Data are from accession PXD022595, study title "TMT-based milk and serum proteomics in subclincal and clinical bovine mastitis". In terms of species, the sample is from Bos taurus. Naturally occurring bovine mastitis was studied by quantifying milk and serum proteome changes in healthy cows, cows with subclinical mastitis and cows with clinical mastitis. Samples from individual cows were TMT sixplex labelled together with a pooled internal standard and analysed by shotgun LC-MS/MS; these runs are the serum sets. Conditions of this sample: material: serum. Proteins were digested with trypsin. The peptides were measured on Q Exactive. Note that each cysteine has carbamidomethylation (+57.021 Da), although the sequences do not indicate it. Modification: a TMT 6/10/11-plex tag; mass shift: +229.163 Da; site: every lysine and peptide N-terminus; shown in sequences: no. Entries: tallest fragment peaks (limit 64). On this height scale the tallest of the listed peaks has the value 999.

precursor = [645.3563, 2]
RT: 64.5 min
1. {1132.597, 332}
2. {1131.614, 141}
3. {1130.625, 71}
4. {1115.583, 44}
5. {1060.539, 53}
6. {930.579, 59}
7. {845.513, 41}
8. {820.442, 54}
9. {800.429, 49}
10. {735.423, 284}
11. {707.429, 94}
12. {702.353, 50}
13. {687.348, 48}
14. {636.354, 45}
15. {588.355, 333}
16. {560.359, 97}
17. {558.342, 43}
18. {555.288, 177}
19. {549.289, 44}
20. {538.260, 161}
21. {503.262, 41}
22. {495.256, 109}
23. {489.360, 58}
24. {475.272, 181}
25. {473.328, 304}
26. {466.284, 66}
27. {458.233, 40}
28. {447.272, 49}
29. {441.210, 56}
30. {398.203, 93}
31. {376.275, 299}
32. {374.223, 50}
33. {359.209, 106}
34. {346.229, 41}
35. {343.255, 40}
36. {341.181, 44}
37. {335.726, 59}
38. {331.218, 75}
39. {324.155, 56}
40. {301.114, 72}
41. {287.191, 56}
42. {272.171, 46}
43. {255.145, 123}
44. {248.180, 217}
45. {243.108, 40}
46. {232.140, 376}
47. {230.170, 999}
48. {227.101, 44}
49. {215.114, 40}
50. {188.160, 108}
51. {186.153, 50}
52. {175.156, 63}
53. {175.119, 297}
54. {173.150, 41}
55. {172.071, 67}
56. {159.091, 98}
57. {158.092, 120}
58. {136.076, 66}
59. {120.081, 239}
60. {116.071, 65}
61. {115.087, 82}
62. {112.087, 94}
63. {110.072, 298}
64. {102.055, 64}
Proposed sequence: GSTLFPPEGR
ID confidence: 0.99
Close rivals: none found
Mods: only the fixed ones
Calculated mass: 1288.6978 Da
Precursor mass error: +0.2 ppm
Share of listed intensity explained: 52%
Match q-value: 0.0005
Interpreted peaks:
1. {1132.597, 332} "unknown"
2. {1131.614, 141} "unknown"
3. {1130.625, 71} "unknown"
4. {1115.583, 44} "b9"
5. {1060.539, 53} "unknown"
6. {930.579, 59} "unknown"
7. {845.513, 41} "unknown"
8. {820.442, 54} "unknown"
9. {800.429, 49} "unknown"
10. {735.423, 284} "b5"
11. {707.429, 94} "a5"
12. {702.353, 50} "y6"
13. {687.348, 48} "unknown"
14. {636.354, 45} "p-H2O++"
15. {588.355, 333} "b4"
16. {560.359, 97} "a4"
17. {558.342, 43} "unknown"
18. {555.288, 177} "y5"
19. {549.289, 44} "unknown"
20. {538.260, 161} "y5-NH3"
21. {503.262, 41} "unknown"
22. {495.256, 109} "unknown"
23. {489.360, 58} "unknown"
24. {475.272, 181} "b3"
25. {473.328, 304} "unknown"
26. {466.284, 66} "unknown"
27. {458.233, 40} "y4"
28. {447.272, 49} "a3"
29. {441.210, 56} "y4-NH3"
30. {398.203, 93} "unknown"
31. {376.275, 299} "unknown"
32. {374.223, 50} "b2"
33. {359.209, 106} "unknown"
34. {346.229, 41} "a2"
35. {343.255, 40} "unknown"
36. {341.181, 44} "unknown"
37. {335.726, 59} "unknown"
38. {331.218, 75} "unknown"
39. {324.155, 56} "int(PPE)"
40. {301.114, 72} "unknown"
41. {287.191, 56} "b1"
42. {272.171, 46} "unknown"
43. {255.145, 123} "unknown"
44. {248.180, 217} "unknown"
45. {243.108, 40} "unknown"
46. {232.140, 376} "y2"
47. {230.170, 999} "whole tag"
48. {227.101, 44} "unknown"
49. {215.114, 40} "y2-NH3"
50. {188.160, 108} "unknown"
51. {186.153, 50} "unknown"
52. {175.156, 63} "unknown"
53. {175.119, 297} "y1"
54. {173.150, 41} "unknown"
55. {172.071, 67} "unknown"
56. {159.091, 98} "unknown"
57. {158.092, 120} "y1-NH3"
58. {136.076, 66} "unknown"
59. {120.081, 239} "immonium F"
60. {116.071, 65} "unknown"
61. {115.087, 82} "unknown"
62. {112.087, 94} "immonium R-NH3"
63. {110.072, 298} "unknown"
64. {102.055, 64} "immonium E"